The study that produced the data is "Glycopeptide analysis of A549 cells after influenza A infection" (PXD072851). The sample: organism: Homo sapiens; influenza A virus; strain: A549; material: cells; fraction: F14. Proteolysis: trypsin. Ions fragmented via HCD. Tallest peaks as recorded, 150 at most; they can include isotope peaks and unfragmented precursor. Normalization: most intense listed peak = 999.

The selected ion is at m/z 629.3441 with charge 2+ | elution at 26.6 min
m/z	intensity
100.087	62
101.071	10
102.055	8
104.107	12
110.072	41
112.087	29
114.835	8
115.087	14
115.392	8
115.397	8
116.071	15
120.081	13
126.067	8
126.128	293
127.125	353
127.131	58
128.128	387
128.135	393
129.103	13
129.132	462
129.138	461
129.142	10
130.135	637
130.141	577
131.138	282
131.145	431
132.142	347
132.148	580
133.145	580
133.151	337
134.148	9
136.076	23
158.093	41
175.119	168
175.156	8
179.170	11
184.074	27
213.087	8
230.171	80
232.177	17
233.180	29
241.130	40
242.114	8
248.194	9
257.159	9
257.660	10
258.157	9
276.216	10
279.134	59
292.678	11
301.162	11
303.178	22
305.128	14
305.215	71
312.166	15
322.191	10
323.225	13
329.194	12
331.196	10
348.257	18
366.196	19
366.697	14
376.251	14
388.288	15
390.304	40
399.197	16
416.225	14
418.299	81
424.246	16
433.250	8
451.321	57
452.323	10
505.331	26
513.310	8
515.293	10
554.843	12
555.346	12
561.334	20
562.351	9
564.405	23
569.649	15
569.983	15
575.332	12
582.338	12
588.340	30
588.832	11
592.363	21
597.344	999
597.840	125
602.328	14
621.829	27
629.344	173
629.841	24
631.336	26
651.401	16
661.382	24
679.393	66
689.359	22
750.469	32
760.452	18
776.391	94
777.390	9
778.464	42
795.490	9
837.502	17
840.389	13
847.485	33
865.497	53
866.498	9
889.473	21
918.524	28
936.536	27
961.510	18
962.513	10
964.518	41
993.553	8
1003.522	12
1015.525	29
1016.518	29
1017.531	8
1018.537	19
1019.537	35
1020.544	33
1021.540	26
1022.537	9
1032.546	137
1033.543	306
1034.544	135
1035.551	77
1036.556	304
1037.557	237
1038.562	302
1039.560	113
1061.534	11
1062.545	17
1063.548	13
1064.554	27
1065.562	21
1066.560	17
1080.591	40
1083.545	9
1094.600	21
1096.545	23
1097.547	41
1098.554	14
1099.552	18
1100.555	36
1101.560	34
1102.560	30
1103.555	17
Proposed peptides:
1. (tmtpro)-LSSSVSAM(ox)R (99%)
Precursor mass error: +1.4 ppm | Share of listed intensity explained: 72% | Cleavages seen: 8 of 8 | Protein match: CLIP-associating protein 2 (CLASP2, O75122) | Protein's organism: Homo sapiens
Explained peaks: 112.087 -> immonium R-NH3 | 126.128 -> reporter ion | 127.125 -> reporter ion | 127.131 -> reporter ion | 128.128 -> reporter ion | 128.135 -> reporter ion | 129.132 -> reporter ion | 129.138 -> reporter ion | 129.142 -> reporter ion | 130.135 -> reporter ion | 130.141 -> reporter ion | 131.138 -> reporter ion | 131.145 -> reporter ion | 132.142 -> reporter ion | 132.148 -> reporter ion | 133.145 -> reporter ion | 133.151 -> reporter ion | 134.148 -> reporter ion | 158.093 -> y1-NH3 | 175.119 -> y1 | 258.157 -> y2-CH4SO | 305.128 -> y2-NH3 | 305.215 -> tag ion | 329.194 -> y3-CH4SO | 390.304 -> a1 | 416.225 -> y4-CH4SO | 418.299 -> b1 | 505.331 -> b2 | 515.293 -> y5-CH4SO | 592.363 -> b3 | 597.344 -> prec-CH4SO(2+) | 597.840 -> prec-CH4SO(2+) 13C | 602.328 -> y6-CH4SO | 629.344 -> prec(2+) | 629.841 -> prec(2+) 13C | 651.401 -> a4 | 661.382 -> b4-H2O | 679.393 -> b4 | 689.359 -> y7-CH4SO | 750.469 -> a5 | 760.452 -> b5-H2O | 776.391 -> y8-CH4SO | 777.390 -> y8-CH4SO 13C | 778.464 -> b5 | 837.502 -> a6 | 840.389 -> y8 | 847.485 -> b6-H2O | 865.497 -> b6 | 866.498 -> b6 13C | 918.524 -> b7-H2O | 936.536 -> b7